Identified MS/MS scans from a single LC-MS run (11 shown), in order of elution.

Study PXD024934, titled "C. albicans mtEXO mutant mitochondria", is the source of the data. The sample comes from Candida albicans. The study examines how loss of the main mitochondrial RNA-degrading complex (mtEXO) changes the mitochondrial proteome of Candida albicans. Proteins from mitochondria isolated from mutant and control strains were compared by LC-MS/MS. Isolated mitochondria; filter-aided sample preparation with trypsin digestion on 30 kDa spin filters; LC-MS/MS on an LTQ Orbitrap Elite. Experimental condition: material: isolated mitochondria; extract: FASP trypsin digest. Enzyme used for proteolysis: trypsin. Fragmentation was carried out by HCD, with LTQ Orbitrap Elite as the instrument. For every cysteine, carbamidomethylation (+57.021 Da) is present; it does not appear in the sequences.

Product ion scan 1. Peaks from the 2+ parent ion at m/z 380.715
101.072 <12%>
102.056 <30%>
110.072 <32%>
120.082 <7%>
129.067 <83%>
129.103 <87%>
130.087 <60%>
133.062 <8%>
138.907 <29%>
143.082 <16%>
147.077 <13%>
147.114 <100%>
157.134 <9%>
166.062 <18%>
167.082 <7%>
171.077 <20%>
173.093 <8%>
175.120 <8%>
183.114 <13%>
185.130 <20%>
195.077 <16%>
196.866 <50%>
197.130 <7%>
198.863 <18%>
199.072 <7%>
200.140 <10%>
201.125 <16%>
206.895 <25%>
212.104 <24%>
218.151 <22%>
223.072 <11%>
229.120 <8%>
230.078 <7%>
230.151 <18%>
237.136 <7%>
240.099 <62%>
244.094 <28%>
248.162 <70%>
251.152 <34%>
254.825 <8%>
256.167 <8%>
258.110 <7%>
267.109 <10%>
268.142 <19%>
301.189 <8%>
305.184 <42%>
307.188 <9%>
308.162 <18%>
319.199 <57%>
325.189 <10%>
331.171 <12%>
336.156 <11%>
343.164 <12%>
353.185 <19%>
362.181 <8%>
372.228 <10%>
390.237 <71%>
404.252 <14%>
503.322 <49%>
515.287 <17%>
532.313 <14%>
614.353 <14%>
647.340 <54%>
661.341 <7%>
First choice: IDQVSAK
Estimated probability: 0.98
Peaks accounted for: Imm-Q (101.072); y(1)-H2O (129.103); y(1)-NH3 (130.087); y(1) (147.114); y(2)-H2O (200.140); a(2) (201.125); y(2) (218.151); b(2) (229.120); y(3) (305.184); int(DQV) (343.164); y(4) (404.252); y(5)-NH3 (515.287); y(5) (532.313); y(6) (647.340)

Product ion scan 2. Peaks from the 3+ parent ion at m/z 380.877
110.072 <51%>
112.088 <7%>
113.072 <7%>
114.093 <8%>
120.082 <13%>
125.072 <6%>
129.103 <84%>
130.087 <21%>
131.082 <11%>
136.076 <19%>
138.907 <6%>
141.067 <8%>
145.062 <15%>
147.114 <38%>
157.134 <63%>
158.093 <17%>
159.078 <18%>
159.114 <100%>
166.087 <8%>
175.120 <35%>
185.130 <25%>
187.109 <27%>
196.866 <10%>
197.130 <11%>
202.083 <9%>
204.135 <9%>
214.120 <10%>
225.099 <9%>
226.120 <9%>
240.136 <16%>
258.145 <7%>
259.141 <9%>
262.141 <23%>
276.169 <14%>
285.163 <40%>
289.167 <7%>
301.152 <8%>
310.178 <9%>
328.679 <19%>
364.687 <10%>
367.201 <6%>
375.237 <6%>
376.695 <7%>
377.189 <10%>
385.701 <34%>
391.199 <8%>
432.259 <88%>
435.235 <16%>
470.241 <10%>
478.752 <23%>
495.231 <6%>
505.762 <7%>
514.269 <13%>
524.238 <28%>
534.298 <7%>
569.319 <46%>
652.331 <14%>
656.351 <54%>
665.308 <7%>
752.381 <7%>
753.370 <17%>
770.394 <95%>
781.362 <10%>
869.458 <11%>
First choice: IASVNSHGVTR
Estimated probability: 0.99
Peaks accounted for: Imm-H (110.072); Imm-R-NH3 (112.088); int(AS-CO) (131.082); int(AS-H2O) (141.067); a(2) (157.134); y(1)-NH3 (158.093); int(AS) (159.078); int(SV-CO) (159.114); y(1) (175.120); b(2) (185.130); int(SV) (187.109); int(NS) (202.083); int(VN) (214.120); int(SH) (225.099); int(ASV-H2O) (240.136); int(ASV) (258.145); y(2)-NH3 (259.141); y(2) (276.169); y(5)++ (285.163); int(SVN) (301.152); y(6)++ (328.679); y(3) (375.237); y(7)-H2O++ (376.695); y(7)-NH3++ (377.189); y(7)++ (385.701); y(4) (432.259); y(8)++ (435.235); y(9)-NH3++ (470.241); y(9)++ (478.752); y(10)-NH3++ (505.762); y(10)++ (514.269); y(5) (569.319); y(6) (656.351); y(7)-H2O (752.381); y(7)-NH3 (753.370); y(7) (770.394); y(8) (869.458)

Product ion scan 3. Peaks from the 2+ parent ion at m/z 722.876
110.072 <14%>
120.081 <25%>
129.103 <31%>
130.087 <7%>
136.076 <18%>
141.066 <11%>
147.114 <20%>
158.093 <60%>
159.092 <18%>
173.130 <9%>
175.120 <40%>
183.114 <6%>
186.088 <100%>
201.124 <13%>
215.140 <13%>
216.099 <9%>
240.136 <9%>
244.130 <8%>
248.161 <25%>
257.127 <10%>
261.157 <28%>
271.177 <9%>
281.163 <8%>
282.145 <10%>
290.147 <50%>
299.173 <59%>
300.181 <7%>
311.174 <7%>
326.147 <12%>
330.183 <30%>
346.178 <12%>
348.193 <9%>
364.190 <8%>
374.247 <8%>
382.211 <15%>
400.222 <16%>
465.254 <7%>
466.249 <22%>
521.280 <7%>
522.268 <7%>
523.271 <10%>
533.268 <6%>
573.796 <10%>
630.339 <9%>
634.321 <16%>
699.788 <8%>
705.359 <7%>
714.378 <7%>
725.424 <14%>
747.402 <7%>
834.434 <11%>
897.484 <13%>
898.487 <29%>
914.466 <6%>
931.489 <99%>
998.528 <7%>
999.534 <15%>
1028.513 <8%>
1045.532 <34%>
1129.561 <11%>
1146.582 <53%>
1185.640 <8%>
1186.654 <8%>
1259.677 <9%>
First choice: NALTNPSLTKDDR
Estimated probability: 0.99
Peaks accounted for: a(2) (158.093); int(SL-CO) (173.130); y(1) (175.120); int(SL-H2O) (183.114); b(2) (186.088); int(SL) (201.124); int(LT) (215.140); int(TN) (216.099); int(KD) (244.130); a(3) (271.177); b(3)-H2O (281.163); b(3)-NH3 (282.145); y(2) (290.147); b(3) (299.173); b(4)-H2O (382.211); b(4) (400.222); y(8)++ (466.249); y(9)++ (523.271); y(4) (533.268); y(10)++ (573.796); y(11)++ (630.339); y(5) (634.321); y(6) (747.402); y(7) (834.434); y(8)-NH3 (914.466); y(8) (931.489); y(9)-NH3 (1028.513); y(9) (1045.532); y(10)-NH3 (1129.561); y(10) (1146.582); y(11) (1259.677)

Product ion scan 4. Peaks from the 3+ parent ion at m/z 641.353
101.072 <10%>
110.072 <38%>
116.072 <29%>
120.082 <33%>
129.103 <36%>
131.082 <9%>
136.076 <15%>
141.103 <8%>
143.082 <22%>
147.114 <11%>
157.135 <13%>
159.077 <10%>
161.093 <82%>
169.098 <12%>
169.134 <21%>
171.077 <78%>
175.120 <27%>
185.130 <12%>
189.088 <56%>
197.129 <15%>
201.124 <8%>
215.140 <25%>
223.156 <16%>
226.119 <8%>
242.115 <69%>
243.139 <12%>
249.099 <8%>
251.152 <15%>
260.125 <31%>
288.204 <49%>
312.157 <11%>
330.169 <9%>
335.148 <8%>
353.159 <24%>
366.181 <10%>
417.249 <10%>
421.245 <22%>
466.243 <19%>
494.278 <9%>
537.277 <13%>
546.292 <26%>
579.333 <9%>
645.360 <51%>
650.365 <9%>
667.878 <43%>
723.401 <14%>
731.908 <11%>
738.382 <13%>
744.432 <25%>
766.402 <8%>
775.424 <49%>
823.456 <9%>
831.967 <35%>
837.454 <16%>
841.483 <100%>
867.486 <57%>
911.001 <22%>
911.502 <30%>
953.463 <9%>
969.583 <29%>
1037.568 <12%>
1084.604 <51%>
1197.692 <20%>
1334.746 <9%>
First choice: TSALSQHIDKPVVEEIR
Estimated probability: 0.99
Peaks accounted for: Imm-Q (101.072); Imm-H (110.072); int(SA-CO) (131.082); int(AL-CO) (157.135); int(SA) (159.077); a(2) (161.093); int(PV-CO) (169.134); b(2)-H2O (171.077); y(1) (175.120); int(AL) (185.130); b(2) (189.088); int(PV) (197.129); int(LS) (201.124); int(HI-CO) (223.156); b(3)-H2O (242.115); int(HI) (251.152); b(3) (260.125); y(2) (288.204); int(SQH-H2O) (335.148); int(SQH) (353.159); int(HID) (366.181); y(3) (417.249); y(7)++ (421.245); int(LSQH) (466.243); int(HIDK) (494.278); y(4) (546.292); y(5) (645.360); y(11)++ (667.878); y(12)-NH3++ (723.401); y(12)++ (731.908); y(6) (744.432); y(13)++ (775.424); y(14)++ (831.967); y(7) (841.483); y(15)++ (867.486); y(16)++ (911.001); y(16)++ isotope (911.502); y(8) (969.583); y(9) (1084.604); y(10) (1197.692); y(11) (1334.746)
Probable second peptide in the scan: LESIVVQSYNK/2 at m/z 640.35, with y(1) (147.114); b(3) (330.169); y(6) (738.382); y(7) (837.454); y(9) (1037.568)

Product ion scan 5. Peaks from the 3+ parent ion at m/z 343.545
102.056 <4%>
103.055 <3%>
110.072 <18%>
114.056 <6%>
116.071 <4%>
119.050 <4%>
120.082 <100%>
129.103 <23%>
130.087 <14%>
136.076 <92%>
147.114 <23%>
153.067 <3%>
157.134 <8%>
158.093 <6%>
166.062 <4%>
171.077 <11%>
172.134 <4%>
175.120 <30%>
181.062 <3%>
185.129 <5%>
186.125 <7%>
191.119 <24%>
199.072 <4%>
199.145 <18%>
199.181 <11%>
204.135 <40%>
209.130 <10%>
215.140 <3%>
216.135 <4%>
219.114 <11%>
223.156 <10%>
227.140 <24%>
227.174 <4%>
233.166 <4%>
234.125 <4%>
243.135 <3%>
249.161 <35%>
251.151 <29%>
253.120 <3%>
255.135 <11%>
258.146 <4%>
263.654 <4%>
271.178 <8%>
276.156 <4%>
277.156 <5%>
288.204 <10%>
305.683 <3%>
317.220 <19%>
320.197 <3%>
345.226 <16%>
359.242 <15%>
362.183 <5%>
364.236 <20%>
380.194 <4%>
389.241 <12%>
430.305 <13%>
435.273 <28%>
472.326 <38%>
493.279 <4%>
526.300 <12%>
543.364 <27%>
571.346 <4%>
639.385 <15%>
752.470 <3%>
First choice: LYILHLEK
Estimated probability: 0.99
Peaks accounted for: Imm-E (102.056); Imm-H (110.072); y(1)-H2O (129.103); y(1)-NH3 (130.087); Imm-Y (136.076); y(1) (147.114); a(2) (249.161); y(2)-H2O (258.146); y(4)++ (263.654); y(2) (276.156); b(2) (277.156); y(5)++ (320.197); int(HLE-H2O) (362.183); int(ILH) (364.236); int(HLE) (380.194); y(3) (389.241); int(LHLE) (493.279); y(4) (526.300); y(5) (639.385); y(6) (752.470)

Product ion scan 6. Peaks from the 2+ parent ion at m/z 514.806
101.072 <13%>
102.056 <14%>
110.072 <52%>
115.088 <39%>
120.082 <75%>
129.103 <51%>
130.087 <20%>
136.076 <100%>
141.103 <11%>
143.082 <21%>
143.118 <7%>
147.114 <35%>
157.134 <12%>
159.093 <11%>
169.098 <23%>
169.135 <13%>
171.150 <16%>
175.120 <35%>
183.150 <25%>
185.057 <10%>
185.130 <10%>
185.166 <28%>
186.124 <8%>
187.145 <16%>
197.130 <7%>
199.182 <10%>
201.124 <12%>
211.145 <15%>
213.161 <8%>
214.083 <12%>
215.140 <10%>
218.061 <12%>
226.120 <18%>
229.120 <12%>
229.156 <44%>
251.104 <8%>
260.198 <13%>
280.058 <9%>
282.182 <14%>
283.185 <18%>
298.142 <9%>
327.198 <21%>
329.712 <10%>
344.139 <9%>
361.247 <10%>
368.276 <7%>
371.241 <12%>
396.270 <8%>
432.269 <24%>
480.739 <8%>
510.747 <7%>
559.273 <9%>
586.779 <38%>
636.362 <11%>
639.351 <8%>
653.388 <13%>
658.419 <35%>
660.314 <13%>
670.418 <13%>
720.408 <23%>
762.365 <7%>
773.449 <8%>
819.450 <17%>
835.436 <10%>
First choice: AALDPSLTLK
Estimated probability: 0.99
Peaks accounted for: a(2) (115.088); y(1)-H2O (129.103); y(1)-NH3 (130.087); b(2) (143.082); y(1) (147.114); y(2) (260.198); y(6)++ (329.712); y(3) (361.247); y(6) (658.419); y(7) (773.449)

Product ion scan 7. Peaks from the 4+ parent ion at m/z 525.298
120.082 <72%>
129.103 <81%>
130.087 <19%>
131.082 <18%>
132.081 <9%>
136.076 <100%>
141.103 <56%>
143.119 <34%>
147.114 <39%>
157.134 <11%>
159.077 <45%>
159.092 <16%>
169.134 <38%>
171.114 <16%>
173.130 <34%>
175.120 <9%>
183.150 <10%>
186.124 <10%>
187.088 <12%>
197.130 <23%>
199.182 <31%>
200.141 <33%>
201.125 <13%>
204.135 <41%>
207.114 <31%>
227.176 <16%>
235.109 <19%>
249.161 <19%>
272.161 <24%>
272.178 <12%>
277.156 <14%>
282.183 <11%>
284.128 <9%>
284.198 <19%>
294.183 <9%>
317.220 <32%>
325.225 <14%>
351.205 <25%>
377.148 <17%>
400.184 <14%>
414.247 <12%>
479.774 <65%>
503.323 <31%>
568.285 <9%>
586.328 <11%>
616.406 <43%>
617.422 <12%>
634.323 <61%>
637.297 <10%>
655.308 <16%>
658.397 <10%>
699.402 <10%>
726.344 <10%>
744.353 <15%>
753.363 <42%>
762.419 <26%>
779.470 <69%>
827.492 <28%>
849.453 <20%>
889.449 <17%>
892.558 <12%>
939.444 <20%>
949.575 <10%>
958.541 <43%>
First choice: VPSSGASSALIGIPVKPADFGK
Estimated probability: 0.90
Peaks accounted for: Imm-F (120.082); y(1)-H2O (129.103); y(1)-NH3 (130.087); y(1) (147.114); a(2) (169.134); y(2)-H2O (186.124); b(2) (197.130); y(2) (204.135); int(PAD) (284.128); int(LIG) (284.198); int(PVK) (325.225); y(3) (351.205); int(PSSGA) (400.184); y(9)++ (479.774); y(6) (634.323); b(8)-H2O (655.308); b(9)-H2O (726.344); b(9) (744.353); y(7) (762.419); y(9) (958.541)
Probable second peptide in the scan: TGLYLSVLGK/2 at m/z 525.82, with b(2) (159.077); b(3) (272.161); y(3) (317.220); y(5) (503.323); y(6) (616.406); y(7) (779.470); y(8) (892.558); y(9) (949.575)

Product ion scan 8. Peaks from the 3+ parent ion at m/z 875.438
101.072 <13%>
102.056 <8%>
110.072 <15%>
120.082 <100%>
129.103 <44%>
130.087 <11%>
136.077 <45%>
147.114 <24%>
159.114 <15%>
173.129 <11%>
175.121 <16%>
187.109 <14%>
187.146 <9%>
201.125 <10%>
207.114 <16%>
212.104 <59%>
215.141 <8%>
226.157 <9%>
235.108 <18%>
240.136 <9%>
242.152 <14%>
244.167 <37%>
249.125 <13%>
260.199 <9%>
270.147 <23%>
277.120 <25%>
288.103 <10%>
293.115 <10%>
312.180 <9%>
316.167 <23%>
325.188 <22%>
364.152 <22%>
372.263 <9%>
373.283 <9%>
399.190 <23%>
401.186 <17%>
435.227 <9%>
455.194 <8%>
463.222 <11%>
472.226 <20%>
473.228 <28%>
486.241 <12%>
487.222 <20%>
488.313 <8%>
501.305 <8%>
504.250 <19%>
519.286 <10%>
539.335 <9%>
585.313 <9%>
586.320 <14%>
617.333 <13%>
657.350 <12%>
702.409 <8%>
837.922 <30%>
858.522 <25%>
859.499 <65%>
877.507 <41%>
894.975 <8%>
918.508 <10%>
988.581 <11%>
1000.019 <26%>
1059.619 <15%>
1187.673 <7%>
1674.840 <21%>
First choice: VSFEYPNLPNQDEYTNLVEKPK
Estimated probability: 0.90
Peaks accounted for: Imm-Q (101.072); Imm-E (102.056); Imm-F (120.082); y(1)-H2O (129.103); y(1)-NH3 (130.087); Imm-Y (136.077); y(1) (147.114); a(2) (159.114); b(2) (187.109); y(2)-H2O (226.157); y(4)-H2O++ (242.152); y(2) (244.167); b(3)-H2O (316.167); int(PNL) (325.188); int(SFE) (364.152); y(3) (372.263); a(4) (435.227); int(PNQD) (455.194); b(4) (463.222); y(4) (501.305); y(14)++ (837.922); y(17)++ (1000.019); y(14) (1674.840)

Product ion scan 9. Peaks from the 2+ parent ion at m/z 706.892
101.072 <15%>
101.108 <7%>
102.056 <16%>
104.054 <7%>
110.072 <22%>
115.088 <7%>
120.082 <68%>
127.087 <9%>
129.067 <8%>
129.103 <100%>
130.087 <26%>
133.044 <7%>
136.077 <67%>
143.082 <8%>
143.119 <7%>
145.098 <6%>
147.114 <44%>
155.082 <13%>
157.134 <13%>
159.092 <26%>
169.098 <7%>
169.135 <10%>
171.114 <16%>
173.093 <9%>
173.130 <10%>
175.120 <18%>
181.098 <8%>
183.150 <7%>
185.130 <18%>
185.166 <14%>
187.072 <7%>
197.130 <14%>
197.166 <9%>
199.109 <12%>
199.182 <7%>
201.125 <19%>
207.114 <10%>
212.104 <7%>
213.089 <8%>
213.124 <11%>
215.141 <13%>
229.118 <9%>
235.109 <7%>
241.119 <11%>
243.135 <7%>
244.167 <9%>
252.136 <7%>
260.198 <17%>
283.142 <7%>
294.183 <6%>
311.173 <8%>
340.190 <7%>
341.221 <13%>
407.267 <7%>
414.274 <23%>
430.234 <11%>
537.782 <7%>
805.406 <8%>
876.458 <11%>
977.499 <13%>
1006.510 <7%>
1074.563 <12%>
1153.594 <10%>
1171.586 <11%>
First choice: KLEEYLTEFIK
Estimated probability: 0.90
Peaks accounted for: a(1) (101.108); Imm-E (102.056); Imm-F (120.082); y(1)-H2O (129.103); y(1)-NH3 (130.087); Imm-Y (136.077); y(1) (147.114); y(2) (260.198); y(3) (407.267); b(7)-H2O++ (430.234); b(8) (1006.510); b(9) (1153.594); y(9) (1171.586)

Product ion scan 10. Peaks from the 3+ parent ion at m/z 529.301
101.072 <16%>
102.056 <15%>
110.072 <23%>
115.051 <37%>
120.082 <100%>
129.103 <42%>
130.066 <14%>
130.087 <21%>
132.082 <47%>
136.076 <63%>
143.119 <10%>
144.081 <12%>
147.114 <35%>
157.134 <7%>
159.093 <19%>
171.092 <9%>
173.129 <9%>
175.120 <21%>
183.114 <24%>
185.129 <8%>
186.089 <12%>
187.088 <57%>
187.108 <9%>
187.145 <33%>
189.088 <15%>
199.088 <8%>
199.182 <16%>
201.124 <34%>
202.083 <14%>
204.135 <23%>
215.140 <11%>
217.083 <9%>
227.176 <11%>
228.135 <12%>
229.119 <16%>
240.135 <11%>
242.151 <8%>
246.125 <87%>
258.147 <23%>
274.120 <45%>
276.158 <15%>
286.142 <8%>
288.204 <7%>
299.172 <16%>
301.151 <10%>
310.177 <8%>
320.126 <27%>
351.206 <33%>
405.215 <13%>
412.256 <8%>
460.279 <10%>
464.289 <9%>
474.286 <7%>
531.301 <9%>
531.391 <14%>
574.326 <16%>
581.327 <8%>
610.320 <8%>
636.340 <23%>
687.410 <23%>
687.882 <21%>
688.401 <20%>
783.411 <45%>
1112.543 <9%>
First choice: EVVSNVSAIINAIEK
Estimated probability: 0.90
Peaks accounted for: a(1) (102.056); y(1)-H2O (129.103); y(1)-NH3 (130.087); y(1) (147.114); a(2) (201.124); b(2) (229.119); y(2)-H2O (258.147); y(2) (276.158); b(3)-H2O (310.177); y(4) (460.279); y(5) (574.326); b(6)-H2O (610.320); y(6) (687.410)

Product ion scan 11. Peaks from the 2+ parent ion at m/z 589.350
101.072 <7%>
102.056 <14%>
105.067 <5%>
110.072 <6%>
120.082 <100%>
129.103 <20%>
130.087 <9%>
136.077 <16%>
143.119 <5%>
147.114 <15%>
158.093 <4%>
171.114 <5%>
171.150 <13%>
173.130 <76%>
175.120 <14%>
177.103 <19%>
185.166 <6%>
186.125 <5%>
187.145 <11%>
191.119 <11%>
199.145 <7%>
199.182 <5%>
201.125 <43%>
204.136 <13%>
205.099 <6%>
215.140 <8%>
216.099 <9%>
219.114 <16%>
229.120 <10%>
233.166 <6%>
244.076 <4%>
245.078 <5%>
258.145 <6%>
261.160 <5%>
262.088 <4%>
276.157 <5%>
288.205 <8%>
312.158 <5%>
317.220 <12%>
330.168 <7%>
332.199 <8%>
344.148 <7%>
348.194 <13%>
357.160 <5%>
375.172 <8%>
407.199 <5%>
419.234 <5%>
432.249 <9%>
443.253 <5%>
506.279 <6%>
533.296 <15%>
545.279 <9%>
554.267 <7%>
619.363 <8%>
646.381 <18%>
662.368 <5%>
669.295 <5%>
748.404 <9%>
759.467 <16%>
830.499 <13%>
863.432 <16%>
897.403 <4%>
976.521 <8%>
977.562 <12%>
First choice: SLFALLTDLGK
Estimated probability: 0.99
Peaks accounted for: Imm-F (120.082); y(1)-H2O (129.103); y(1)-NH3 (130.087); int(LG-CO) (143.119); y(1) (147.114); int(LG) (171.114); a(2) (173.130); y(2)-H2O (186.125); int(LT-CO) (187.145); int(FA-CO) (191.119); b(2) (201.125); y(2) (204.136); int(LT) (215.140); int(FA) (219.114); int(DL) (229.120); int(LF-CO) (233.166); y(5)-H2O++ (258.145); int(LF) (261.160); int(LTD-H2O) (312.158); y(3) (317.220); int(LTD) (330.168); int(LFA) (332.199); b(3) (348.194); b(4) (419.234); y(4) (432.249); int(LLTD) (443.253); y(5) (533.296); y(6) (646.381); y(7) (759.467); y(8) (830.499)